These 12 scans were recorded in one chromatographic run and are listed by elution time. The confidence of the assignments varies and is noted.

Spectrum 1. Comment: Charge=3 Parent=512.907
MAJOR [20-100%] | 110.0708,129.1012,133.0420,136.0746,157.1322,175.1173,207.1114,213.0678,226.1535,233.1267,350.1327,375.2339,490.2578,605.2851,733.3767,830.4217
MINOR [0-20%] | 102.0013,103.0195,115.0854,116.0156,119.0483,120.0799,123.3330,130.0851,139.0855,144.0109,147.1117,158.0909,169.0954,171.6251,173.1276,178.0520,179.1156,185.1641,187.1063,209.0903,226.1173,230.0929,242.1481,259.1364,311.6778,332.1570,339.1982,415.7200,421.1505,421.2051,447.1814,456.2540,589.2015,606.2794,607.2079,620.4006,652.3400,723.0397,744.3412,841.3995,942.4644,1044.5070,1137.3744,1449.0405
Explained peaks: {"175.1173": "y1 +R", "375.2339": "y3 +VT", "490.2578": "y4 +D", "605.2851": "y5 +D", "733.3767": "y6 +K", "830.4217": "y7 +P", "415.7200": "y7^2", "421.1505": "b3 +C(cam)PY", "607.2079": "b5 +AD", "158.0909": "y1-17", "259.1364": "y2-17", "179.1156": "y3-18^2", "456.2540": "y8-18^2", "589.2015": "b5-18", "133.0420": "a1", "230.0929": "a2", "226.1535": "internal PK", "332.1570": "internal PYA", "350.1327": "internal YAD", "447.1814": "internal PYAD", "136.0746": "imm. Y"}
Sequence: C(cam)PYADVPKDDVTR picked at isotope +1
Reliability: very high
Modifications: carbamidomethylation on C1; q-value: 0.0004; Order not shown by the fragments: C1-Y3, A4-D5, V11-T12

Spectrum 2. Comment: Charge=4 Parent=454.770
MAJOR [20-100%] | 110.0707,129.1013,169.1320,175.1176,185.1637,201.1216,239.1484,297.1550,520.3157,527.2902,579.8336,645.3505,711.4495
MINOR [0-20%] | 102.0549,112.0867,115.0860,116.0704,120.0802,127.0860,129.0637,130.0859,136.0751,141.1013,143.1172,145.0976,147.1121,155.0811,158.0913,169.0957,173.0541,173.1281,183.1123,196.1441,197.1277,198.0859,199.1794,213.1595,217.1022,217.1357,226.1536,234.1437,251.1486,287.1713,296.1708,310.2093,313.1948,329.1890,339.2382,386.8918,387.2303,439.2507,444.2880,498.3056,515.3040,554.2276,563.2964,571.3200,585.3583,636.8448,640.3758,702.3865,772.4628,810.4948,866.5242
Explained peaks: {"175.1176": "y1 +R", "444.2880": "y4 +VIG", "711.4495": "y7 +PGI", "520.3157": "y10^2 +TAR", "313.1948": "b2 +(cam)-VR", "527.2902": "b4 +VD", "640.3758": "b5 +I", "158.0913": "y1-17", "579.8336": "y11-18^2", "296.1708": "b2-17", "129.1013": "a1", "127.0860": "internal PG-28", "155.0811": "internal PG", "185.1637": "internal IV-28", "213.1595": "internal IV", "251.1486": "internal IH", "329.1890": "internal TAR", "110.0707": "imm. H", "112.0867": "imm. R-17"}
Sequence: (cam)-VRVDIHTARPGIVIGR
Reliability: low

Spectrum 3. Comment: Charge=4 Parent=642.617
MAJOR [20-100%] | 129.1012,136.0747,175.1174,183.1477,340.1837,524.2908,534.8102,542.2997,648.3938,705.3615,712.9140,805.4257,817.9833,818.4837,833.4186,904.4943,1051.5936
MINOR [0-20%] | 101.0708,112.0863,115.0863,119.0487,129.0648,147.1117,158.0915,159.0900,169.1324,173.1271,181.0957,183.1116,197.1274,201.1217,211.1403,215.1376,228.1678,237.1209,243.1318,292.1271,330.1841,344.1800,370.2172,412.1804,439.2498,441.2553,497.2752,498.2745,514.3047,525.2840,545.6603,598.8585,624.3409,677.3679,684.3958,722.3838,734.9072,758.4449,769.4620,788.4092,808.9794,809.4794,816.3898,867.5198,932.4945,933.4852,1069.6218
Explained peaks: {"175.1174": "y1 +R", "758.4449": "y7", "534.8102": "y10^2 +PGR", "598.8585": "y11^2 +K", "648.3938": "y12^2 +V", "712.9140": "y13^2 +E", "769.4620": "y14^2 +I", "817.9833": "y15^2 +P", "545.6603": "y15^3", "867.5198": "y16^2 +V", "370.2172": "b4", "441.2553": "b5 +A", "542.2997": "b6 +T", "705.3615": "b7 +Y", "833.4186": "b8 +Q", "932.4945": "b9 +V", "158.0915": "y1-17", "1051.5936": "y10-17", "808.9794": "y15-18^2", "524.2908": "b6-18", "344.1800": "b7-18^2", "816.3898": "b8-17", "514.3047": "a6", "677.3679": "a7", "805.4257": "a8", "904.4943": "a9", "129.0648": "internal GA", "169.1324": "internal VP-28", "183.1477": "internal PI-28", "197.1274": "internal VP", "211.1403": "internal PI", "215.1376": "internal TL", "228.1678": "internal VK", "243.1318": "internal IE", "292.1271": "internal YQ", "340.1837": "internal PIE", "439.2498": "internal VPIE", "101.0708": "imm. Q", "112.0863": "imm. R-17", "136.0747": "imm. Y", "809.4794": "y15-18^2 isotope", "818.4837": "y15^2 isotope"}
Sequence: RVGGATYQVPIEVKPGRANTLALR picked at isotope +1
Reliability: very high
Modifications: none; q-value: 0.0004; Order not shown by the fragments: R1-G4, P15-R17, A18-L23

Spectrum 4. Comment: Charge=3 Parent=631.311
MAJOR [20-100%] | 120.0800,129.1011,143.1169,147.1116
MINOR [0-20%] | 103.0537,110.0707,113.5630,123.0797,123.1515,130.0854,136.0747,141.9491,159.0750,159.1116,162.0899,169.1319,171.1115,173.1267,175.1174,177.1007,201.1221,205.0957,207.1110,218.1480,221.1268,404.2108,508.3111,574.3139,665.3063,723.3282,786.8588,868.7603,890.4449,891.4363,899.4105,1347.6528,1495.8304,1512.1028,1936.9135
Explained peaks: {"147.1116": "y1 +K", "218.1480": "y2 +A", "404.2108": "y4 +AD", "574.3139": "y6 +GL", "665.3063": "y13^2", "171.1115": "b2 +GI", "129.1011": "y1-18", "130.0854": "y1-17", "201.1221": "y2-17", "143.1169": "a2", "177.1007": "internal FG-28", "205.0957": "internal FG", "110.0707": "imm. H", "120.0800": "imm. F"}
Sequence: GIFGSVNTSHGC(cam)VGLADAK picked at isotope +2
Reliability: high
Modifications: carbamidomethylation on C12; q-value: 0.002; Order not shown by the fragments: G1-I2, F3-V6, N7-V13, G14-L15, A16-D17

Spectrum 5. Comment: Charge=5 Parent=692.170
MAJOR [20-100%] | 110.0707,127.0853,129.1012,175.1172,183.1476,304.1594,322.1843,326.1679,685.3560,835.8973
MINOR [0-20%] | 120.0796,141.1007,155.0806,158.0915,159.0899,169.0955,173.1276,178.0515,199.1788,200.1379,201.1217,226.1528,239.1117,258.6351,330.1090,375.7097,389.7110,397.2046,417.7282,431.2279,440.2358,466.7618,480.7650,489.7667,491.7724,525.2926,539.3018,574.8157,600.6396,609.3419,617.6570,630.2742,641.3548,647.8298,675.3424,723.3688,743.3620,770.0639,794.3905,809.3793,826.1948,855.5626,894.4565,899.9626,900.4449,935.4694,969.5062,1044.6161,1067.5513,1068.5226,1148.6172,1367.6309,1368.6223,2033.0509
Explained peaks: {"175.1172": "y1 +R", "304.1594": "y2 +E", "630.2742": "y5 +PND", "685.3560": "y12^2", "835.8973": "y15^2 +GED", "899.9626": "y16^2 +K", "935.4694": "y17^2 +A", "770.0639": "y21^3", "155.0806": "b2 +GP", "641.3548": "b7", "389.7110": "b8^2 +H", "440.2358": "b9^2 +T", "489.7667": "b10^2 +V", "539.3018": "b11^2 +V", "1148.6172": "b12 +A", "574.8157": "b12^2", "158.0915": "y1-17", "647.8298": "y11-18^2", "322.1843": "b4-18", "431.2279": "b9-18^2", "480.7650": "b10-18^2", "127.0853": "a2", "141.1007": "internal AP-28", "169.0955": "internal AP", "173.1276": "internal SL-28", "200.1379": "internal AK", "201.1217": "internal SL", "226.1528": "internal PK", "239.1117": "internal TH", "326.1679": "internal PID", "397.2046": "internal APID", "110.0707": "imm. H"}
Sequence: GPKGSLTHTVVAPIDIAKGEDGVLNVTRPNDER picked at isotope +1
Reliability: high
Modifications: none; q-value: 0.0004; Order not shown by the fragments: G1-P2, K3-T7, P13-I16, G19-D21, G22-R28, P29-D31

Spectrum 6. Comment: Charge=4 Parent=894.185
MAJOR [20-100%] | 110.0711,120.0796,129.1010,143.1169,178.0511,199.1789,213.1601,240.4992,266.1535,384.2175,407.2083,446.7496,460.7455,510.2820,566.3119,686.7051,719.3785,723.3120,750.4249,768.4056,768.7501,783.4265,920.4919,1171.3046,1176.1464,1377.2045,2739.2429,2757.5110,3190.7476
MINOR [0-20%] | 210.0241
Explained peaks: {"407.2083": "y3 +MTR", "719.3785": "y6 +QAL", "783.4265": "b7", "920.4919": "b8 +H", "460.7455": "b8^2", "510.2820": "b9^2 +V", "199.1789": "a2", "110.0711": "imm. H", "120.0796": "imm. F"}
Sequence: LLAEREAHVFC(cam)LNDTTSTESELAHQQALMTR picked at isotope +2
Reliability: low

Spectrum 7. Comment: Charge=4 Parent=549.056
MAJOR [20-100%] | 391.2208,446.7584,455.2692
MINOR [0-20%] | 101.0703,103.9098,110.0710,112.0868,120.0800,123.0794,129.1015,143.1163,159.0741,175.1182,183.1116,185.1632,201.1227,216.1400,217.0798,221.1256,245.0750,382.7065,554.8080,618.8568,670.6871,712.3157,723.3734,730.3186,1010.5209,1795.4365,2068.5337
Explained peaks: {"216.1400": "y4^2", "455.2692": "y9^2", "618.8568": "y12^2 +VLD", "159.0741": "b2 +TG", "730.3186": "b7", "129.1015": "y1-18", "446.7584": "y9-17^2", "712.3157": "b7-18", "217.0798": "internal DE-28", "245.0750": "internal DE", "112.0868": "imm. R-17"}
Sequence: TGIDEVDLIVLDPPRAGAGRK picked at isotope +1
Reliability: high
Modifications: none; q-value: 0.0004; Order not shown by the fragments: T1-G2, I3-D7, V10-D12, P13-G17, A18-K21

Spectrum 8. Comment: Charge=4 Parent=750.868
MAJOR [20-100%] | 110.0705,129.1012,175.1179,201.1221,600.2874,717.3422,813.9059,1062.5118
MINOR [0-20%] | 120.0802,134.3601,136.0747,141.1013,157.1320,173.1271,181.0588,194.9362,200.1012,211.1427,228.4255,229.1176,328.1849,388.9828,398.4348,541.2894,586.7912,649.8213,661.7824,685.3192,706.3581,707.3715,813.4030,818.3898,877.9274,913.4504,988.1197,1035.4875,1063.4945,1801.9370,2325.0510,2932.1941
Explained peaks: {"175.1179": "y1 +R", "717.3422": "y5", "818.3898": "y6 +T", "1062.5118": "b9", "600.2874": "b10^2 +H", "649.8213": "b11^2 +V", "706.3581": "b12^2 +I", "813.4030": "b14^2 +VD", "877.9274": "b15^2 +E", "913.4504": "b16^2 +A", "157.1320": "a2", "200.1012": "internal AQ", "201.1221": "internal DL-28", "229.1176": "internal DL", "328.1849": "internal IVD", "110.0705": "imm. H", "136.0747": "imm. Y", "813.9059": "b14^2 isotope"}
Sequence: LAQERTEYAHVIVDEAQDLTPMQWR picked at isotope +1
Reliability: moderate
Alternatives: LAQERTEYAHVIVDEAQ(deam)DLTPMQWR (very low)
The extra dalton could be deamidation or an isotope peak.

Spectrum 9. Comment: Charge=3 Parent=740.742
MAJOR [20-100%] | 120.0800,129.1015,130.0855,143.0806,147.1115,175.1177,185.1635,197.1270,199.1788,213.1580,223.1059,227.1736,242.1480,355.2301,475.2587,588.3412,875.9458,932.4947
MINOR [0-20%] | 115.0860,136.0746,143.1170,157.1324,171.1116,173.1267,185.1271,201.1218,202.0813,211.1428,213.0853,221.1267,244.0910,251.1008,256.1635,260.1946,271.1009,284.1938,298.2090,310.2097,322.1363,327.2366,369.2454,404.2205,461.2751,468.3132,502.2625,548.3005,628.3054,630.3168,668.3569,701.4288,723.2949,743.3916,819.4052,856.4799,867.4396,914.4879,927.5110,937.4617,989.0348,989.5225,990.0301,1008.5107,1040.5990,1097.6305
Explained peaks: {"147.1115": "y1 +K", "260.1946": "y2 +I", "461.2751": "y4 +NS", "548.3005": "y5 +S", "937.4617": "y9", "1008.5107": "y10 +A", "819.4052": "y16^2", "875.9458": "y17^2 +L", "932.4947": "y18^2 +L", "989.0348": "y19^2 +L", "143.0806": "b2 +AA", "242.1480": "b3 +V", "355.2301": "b4 +L", "468.3132": "b5 +L", "1040.5990": "b10", "1097.6305": "b11 +G", "129.1015": "y1-18", "130.0855": "y1-17", "867.4396": "y17-17^2", "115.0860": "a2", "327.2366": "a4", "143.1170": "internal AV-28", "157.1324": "internal LA-28", "171.1116": "internal AV", "173.1267": "internal SI-28", "185.1271": "internal LA", "185.1635": "internal VL-28", "199.1788": "internal LL-28", "201.1218": "internal SI", "202.0813": "internal NS", "213.1580": "internal VL", "227.1736": "internal LL", "284.1938": "internal AVL", "120.0800": "imm. F"}
Sequence: AAVLLLTSDRGLAGAFNSNSIK picked at isotope +2
Reliability: very high
Modifications: none; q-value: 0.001; Order not shown by the fragments: T7-R10, G14-N17, N19-S20

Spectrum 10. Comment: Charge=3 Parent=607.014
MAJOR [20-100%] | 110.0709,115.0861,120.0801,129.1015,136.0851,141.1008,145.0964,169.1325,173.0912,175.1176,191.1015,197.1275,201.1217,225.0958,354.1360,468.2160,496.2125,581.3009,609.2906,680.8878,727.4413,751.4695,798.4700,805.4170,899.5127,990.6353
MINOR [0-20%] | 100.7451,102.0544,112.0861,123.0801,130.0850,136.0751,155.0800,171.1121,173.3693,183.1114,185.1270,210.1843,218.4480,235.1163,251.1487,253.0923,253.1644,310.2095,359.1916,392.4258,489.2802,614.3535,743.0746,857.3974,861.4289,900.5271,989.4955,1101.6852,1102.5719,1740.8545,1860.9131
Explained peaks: {"191.1015": "y2 +TA", "359.1916": "y4 +PA", "614.3535": "y6 +RV", "727.4413": "y7 +L", "798.4700": "y8 +A", "899.5127": "y9 +T", "496.2125": "b5", "609.2906": "b6 +L", "805.4170": "b8 +PV", "173.0912": "y2-18", "115.0861": "a2", "468.2160": "a5", "581.3009": "a6", "310.2095": "internal LPV", "354.1360": "internal TDH", "110.0709": "imm. H", "112.0861": "imm. R-17"}
Sequence: AATDHLPVLTALRVPATA picked at isotope +2
Reliability: high
Modifications: none; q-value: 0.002; Order not shown by the fragments: A1-H5, P7-V8, R13-V14, P15-A16, T17-A18

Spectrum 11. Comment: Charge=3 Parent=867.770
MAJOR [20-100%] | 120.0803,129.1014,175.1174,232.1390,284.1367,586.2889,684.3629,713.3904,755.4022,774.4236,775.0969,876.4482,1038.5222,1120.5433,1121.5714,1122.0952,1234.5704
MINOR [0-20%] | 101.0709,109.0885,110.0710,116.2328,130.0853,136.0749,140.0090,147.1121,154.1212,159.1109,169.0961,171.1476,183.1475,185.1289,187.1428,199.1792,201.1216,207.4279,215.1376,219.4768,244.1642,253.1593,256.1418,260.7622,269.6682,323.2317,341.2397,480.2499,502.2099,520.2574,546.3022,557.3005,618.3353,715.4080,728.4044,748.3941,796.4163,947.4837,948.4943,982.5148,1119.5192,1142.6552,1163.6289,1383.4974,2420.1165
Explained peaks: {"175.1174": "y1 +R", "232.1390": "y2 +G", "713.3904": "y7", "876.4482": "y8 +Y", "947.4837": "y9 +A", "1119.5192": "y11 +GD", "1234.5704": "y12 +D", "684.3629": "b6", "755.4022": "b7 +A", "1038.5222": "b9 +PW", "136.0749": "imm. Y", "948.4943": "y9 isotope"}
Sequence: ERVEAVAPWLTIDGDAYPAVVDGR picked at isotope +2
Reliability: high
Modifications: none; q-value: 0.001; Order not shown by the fragments: E1-V6, P8-W9, L10-I12, G14-D15, P18-D22

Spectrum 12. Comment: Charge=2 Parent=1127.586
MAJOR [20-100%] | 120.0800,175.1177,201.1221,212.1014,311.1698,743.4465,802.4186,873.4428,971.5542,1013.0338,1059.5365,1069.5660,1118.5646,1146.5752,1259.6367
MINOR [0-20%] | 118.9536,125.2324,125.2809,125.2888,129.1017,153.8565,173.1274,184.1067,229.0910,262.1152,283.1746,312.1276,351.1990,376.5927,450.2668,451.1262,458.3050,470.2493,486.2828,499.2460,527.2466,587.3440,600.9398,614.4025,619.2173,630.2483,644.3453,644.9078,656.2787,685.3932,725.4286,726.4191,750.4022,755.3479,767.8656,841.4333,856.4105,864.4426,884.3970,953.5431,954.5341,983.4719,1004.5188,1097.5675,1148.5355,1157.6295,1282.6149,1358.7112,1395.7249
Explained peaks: {"175.1177": "y1 +R", "458.3050": "y4 +GII", "614.4025": "y5 +R", "743.4465": "y6 +E", "971.5542": "y8 +LD", "1157.6295": "y10 +AD", "685.3932": "y12^2 +VL", "1013.0338": "y18^2", "1069.5660": "y19^2 +I", "755.3479": "b7", "884.3970": "b8 +E", "983.4719": "b9 +V", "1282.6149": "b12 +LAD", "1395.7249": "b13 +L", "725.4286": "y6-18", "726.4191": "y6-17", "841.4333": "y7-17", "953.5431": "y8-18", "954.5341": "y8-17", "1004.5188": "y18-17^2", "201.1221": "a2", "1118.5646": "precursor-17^2", "184.1067": "internal PN-28", "212.1014": "internal PN", "311.1698": "internal PNV", "527.2466": "internal PNVSE"}
Sequence: DIPNVSEEVLADLDERGIIR picked at isotope +1
Reliability: very high
Modifications: none; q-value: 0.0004; Order not shown by the fragments: P3-E7, A11-D12, G17-I19

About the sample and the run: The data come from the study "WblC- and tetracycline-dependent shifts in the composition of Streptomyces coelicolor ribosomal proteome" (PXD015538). Species of origin: Streptomyces coelicolor A3(2). Conditions of this sample: strain: A3(2); material: 70S ribosome fraction; genotype: wblC deletion mutant; treatment: tetracycline; dose: 0.25 µg/ml; time: 2 h. Proteins were proteolysed with trypsin. Acquisition: HCD on Q Exactive.